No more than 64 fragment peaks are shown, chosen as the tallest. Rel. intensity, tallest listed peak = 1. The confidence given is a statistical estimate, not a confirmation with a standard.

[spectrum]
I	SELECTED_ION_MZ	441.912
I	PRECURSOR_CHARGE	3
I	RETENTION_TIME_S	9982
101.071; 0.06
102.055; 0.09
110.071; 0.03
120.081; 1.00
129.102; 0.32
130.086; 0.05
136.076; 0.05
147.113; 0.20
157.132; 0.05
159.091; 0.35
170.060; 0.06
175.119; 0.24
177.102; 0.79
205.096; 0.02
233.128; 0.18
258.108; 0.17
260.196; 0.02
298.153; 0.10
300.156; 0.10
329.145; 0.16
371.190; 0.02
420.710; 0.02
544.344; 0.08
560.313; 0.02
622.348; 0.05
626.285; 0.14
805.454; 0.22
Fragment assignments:
F immonium	120.08
a2+	177.10
W immonium	159.09
y1-H2O+	129.10
y7+	805.45
y1+	147.11
y5+	544.34
Q immonium	101.07
y1-NH3+	130.09
b2+	205.10
y2+	260.20
y9++	560.31
Assignment: GFWKNFGQVLK (confidence 99%)
Explained intensity: 68%
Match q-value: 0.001
Protein match: Chaperone protein HtpG (htpG, Q88FB9)
Organism: Pseudomonas putida
Neutral mass: 1322.714 Da
Residues the ladder does not order: G1-F2, W3-K4, N5-F6, G7-V9

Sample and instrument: Organism(s): Pseudomonas putida KT2440. Protein cleavage by trypsin. Source instrument: LTQ Orbitrap XL.